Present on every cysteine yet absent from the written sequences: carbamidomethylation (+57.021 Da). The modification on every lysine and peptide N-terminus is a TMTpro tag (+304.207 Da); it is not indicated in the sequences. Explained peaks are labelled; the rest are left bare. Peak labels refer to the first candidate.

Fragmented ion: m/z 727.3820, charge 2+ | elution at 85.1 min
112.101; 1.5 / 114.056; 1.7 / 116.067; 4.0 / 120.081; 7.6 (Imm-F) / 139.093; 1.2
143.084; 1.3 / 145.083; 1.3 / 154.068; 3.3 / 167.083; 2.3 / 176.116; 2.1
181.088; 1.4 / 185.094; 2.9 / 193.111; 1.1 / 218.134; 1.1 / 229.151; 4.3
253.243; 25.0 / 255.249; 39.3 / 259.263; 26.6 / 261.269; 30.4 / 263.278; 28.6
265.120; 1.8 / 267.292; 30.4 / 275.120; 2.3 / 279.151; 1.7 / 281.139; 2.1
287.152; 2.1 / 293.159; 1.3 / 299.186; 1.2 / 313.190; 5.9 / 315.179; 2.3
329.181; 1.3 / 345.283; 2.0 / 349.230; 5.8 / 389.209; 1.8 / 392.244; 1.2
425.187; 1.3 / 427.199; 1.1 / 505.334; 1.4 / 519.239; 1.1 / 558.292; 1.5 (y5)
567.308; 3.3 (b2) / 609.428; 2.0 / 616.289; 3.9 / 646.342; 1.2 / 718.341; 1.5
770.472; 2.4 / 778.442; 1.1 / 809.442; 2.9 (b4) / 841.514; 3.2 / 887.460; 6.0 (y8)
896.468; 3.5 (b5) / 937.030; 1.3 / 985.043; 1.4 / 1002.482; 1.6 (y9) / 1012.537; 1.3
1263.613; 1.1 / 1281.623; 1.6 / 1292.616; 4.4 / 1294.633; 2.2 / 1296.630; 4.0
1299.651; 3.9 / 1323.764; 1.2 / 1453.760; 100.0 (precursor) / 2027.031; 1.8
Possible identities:
- FDELSPSAQR: 50%
Observed mass: 1452.749 Da

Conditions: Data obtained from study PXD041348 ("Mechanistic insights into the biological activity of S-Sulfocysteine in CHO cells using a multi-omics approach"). Sample: Cricetulus griseus. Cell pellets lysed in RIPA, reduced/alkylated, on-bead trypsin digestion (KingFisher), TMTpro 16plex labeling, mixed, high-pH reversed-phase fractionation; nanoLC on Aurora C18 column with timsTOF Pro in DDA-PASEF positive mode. Recorded for this sample: run type: fraction series; strain: CHO-K1 GS; material: cells; extract: tryptic peptides, high pH reversed-phase fraction; fraction: fraction 2. Cleaved with trypsin. The experiment used timsTOF Pro as its mass spectrometer.